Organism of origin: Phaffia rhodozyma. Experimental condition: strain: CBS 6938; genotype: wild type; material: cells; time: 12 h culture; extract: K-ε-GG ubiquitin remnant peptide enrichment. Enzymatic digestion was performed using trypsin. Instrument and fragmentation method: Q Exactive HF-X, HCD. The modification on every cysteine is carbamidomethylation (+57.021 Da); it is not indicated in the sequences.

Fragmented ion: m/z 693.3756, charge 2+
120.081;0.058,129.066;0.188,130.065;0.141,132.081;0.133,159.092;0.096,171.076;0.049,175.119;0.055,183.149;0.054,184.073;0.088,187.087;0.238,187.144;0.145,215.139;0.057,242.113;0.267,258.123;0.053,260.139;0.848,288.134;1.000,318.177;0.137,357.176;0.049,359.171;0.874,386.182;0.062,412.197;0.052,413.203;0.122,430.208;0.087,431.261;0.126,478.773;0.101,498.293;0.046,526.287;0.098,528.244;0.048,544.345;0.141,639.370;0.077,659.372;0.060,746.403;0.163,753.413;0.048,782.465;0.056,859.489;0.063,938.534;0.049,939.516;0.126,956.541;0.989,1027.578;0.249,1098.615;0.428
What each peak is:
ion	m/z
immonium W	159.092
internal WA	258.123
a2	260.139
b2	288.134
y3	318.177
b3	359.171
b4-H2O	412.197
internal PLSD	413.203
b4	430.208
y4	431.261
y9(2+)	478.773
internal PLSDL	526.287
y5	544.345
internal PLSDLL	639.370
y6	659.372
y7	746.403
y8	859.489
y9-H2O	938.534
y9-NH3	939.516
y9	956.541
y10	1027.578
y11	1098.615
Peptide candidates:
1) TWAAPLSDLLNGK | very strong
Modifications: none
Monoisotopic mass: 1384.7351 Da
Error: +1.1 ppm
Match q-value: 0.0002
Protein: Alanine--tRNA ligase (ALA1, A0A0F7SI79)
Protein's organism: Phaffia rhodozyma